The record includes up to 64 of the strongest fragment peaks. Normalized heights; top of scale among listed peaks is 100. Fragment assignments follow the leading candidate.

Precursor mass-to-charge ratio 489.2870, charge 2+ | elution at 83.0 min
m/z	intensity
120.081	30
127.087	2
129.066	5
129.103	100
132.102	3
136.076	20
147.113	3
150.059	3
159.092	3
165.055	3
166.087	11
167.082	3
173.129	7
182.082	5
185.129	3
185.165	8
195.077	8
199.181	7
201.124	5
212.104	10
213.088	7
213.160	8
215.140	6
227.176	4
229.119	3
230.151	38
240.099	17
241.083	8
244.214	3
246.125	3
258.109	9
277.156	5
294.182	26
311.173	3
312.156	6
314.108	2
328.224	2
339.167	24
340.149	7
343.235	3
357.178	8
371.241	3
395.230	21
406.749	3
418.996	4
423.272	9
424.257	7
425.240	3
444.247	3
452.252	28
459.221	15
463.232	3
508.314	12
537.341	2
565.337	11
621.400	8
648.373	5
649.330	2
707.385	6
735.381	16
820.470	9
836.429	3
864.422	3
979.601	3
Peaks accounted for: 166.087 is y1; 294.182 is y2; 395.230 is y3; 508.314 is y4; 621.400 is y5; 258.109 is b2; 357.178 is b3; 406.749 is b7^2+; 277.156 is y2-NH3; 240.099 is b2-H2O; 241.083 is b2-NH3; 339.167 is b3-H2O; 340.149 is b3-NH3; 452.252 is b4-H2O; 565.337 is b5-H2O; 328.224 is int(IIT); 343.235 is int(ITK); 120.081 is F immonium
Putative IDs: {"QEVIITKF": 0.99}
Modifications: none; Precursor error: +0.1 ppm; Bonds covered: 6 of 7; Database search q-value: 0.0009; Protein's organism: Homo sapiens; Order not shown by the fragments: Q1-E2

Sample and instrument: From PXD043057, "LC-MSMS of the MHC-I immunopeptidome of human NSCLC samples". Source species: Homo sapiens. Conditions of this sample: material: lung tumor tissue; clinical group: non-small cell lung carcinoma; extract: MHC class I immunoprecipitation (W6/32), eluted peptides. The analysis was done without digesting the sample with a protease. Analysis was carried out on orbitrap.